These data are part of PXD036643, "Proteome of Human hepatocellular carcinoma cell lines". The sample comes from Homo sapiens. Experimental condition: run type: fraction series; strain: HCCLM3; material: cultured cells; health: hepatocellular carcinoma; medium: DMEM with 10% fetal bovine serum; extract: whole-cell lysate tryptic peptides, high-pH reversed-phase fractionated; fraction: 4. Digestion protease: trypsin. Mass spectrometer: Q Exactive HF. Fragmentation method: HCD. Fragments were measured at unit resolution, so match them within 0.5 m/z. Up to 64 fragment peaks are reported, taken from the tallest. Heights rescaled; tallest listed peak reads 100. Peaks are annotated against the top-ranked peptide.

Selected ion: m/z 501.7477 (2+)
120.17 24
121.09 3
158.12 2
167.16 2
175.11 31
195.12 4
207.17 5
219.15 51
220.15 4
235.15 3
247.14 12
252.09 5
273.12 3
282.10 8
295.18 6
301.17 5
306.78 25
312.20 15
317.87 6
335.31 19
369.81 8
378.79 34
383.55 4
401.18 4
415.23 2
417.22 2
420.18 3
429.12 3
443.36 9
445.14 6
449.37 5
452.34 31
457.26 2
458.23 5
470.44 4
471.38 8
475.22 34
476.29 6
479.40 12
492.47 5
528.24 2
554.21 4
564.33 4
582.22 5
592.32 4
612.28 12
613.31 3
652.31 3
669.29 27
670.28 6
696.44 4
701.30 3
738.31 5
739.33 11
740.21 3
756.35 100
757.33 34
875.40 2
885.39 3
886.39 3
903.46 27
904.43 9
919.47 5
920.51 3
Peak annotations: 175.11 is y(1) +R | 312.20 is y(2) +H | 475.22 is y(3) +Y | 612.28 is y(4) +H | 306.78 is y(4)^2 | 669.29 is y(5) +G | 335.31 is y(5)^2 | 756.35 is y(6) +S | 378.79 is y(6)^2 | 903.46 is y(7) +F | 452.34 is y(7)^2 | 247.14 is b(2) +VF | 528.24 is b(5) +SGH | 158.12 is y(1)-NH3 | 295.18 is y(2)-NH3 | 457.26 is y(3)-H2O | 458.23 is y(3)-NH3 | 652.31 is y(5)-NH3 | 738.31 is y(6)-H2O | 739.33 is y(6)-NH3 | 369.81 is y(6)-H2O^2 | 885.39 is y(7)-H2O | 886.39 is y(7)-NH3 | 443.36 is y(7)-H2O^2 | 219.15 is a(2) | 120.17 is Imm-F | 476.29 is y(3)+i | 613.31 is y(4)+i | 670.28 is y(5)+i | 740.21 is y(6)-NH3+i | 757.33 is y(6)+i | 904.43 is y(7)+i
Candidates, best first:
  VFSGHYHR (prob. 99%)
Chemical formula: C46H63N15O11; Monoisotopic mass: 1001.4831 Da; Explained intensity: 80%; Bonds covered: 7 of 7; Termini: one end was not made by the enzyme; Residues the ladder does not order: none